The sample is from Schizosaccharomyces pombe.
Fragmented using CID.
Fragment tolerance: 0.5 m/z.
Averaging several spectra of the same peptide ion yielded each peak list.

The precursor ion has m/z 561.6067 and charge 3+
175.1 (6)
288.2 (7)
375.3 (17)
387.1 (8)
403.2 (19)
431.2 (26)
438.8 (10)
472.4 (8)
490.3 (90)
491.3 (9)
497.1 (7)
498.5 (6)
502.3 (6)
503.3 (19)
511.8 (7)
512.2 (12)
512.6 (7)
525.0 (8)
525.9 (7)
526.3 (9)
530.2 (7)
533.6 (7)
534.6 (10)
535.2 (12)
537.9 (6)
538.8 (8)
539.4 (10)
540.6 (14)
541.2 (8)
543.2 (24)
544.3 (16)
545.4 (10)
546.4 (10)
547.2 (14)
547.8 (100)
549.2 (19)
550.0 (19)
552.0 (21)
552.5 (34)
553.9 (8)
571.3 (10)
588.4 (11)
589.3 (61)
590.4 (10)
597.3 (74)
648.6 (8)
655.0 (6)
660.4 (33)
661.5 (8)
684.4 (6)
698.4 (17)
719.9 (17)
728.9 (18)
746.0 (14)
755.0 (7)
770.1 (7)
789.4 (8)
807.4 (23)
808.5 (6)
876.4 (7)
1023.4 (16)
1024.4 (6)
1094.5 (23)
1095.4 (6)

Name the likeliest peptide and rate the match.
ILC(+57.02)SDAFSEAVDSLR, probability 0.99

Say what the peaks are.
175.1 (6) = y1
288.2 (7) = y2
375.3 (17) = y3
387.1 (8) = b3
403.2 (19) = none
431.2 (26) = none
438.8 (10) = y8^2+ or b8-H2O^2+
472.4 (8) = none
490.3 (90) = y4
491.3 (9) = y4 iso1
497.1 (7) = none
498.5 (6) = none
502.3 (6) = none
503.3 (19) = b9-H2O^2+ or y9-H2O^2+
511.8 (7) = none
512.2 (12) = y9^2+ or b9^2+
512.6 (7) = none
525.0 (8) = none
525.9 (7) = none
526.3 (9) = none
530.2 (7) = none
533.6 (7) = none
534.6 (10) = none
535.2 (12) = none
537.9 (6) = none
538.8 (8) = b10-H2O^2+ or y10-H2O^2+
539.4 (10) = none
540.6 (14) = none
541.2 (8) = none
543.2 (24) = none
544.3 (16) = none
545.4 (10) = none
546.4 (10) = none
547.2 (14) = none
547.8 (100) = y10^2+ or b10^2+
549.2 (19) = none
550.0 (19) = none
552.0 (21) = none
552.5 (34) = none
553.9 (8) = none
571.3 (10) = b5-H2O or y5-H2O
588.4 (11) = b11-H2O^2+
589.3 (61) = b5 or y5
590.4 (10) = none
597.3 (74) = b11^2+
648.6 (8) = none
655.0 (6) = b12^2+
660.4 (33) = y6
661.5 (8) = y6 iso1
684.4 (6) = none
698.4 (17) = b13^2+
719.9 (17) = y13-H2O^2+
728.9 (18) = y13^2+
746.0 (14) = b14-H2O^2+
755.0 (7) = b14^2+
770.1 (7) = none
789.4 (8) = y7
807.4 (23) = b7
808.5 (6) = b7 iso1
876.4 (7) = none
1023.4 (16) = b9 or y9
1024.4 (6) = none
1094.5 (23) = b10 or y10
1095.4 (6) = none

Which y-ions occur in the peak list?
y1, y2, y3, y4, y6, y7 and y13.

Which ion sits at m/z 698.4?
m/z 698.4, ion b13^2+, the first 13 residues (ILCSDAFSEAVDS), charge 2+.

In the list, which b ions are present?
b3, b7, b11, b12, b13 and b14.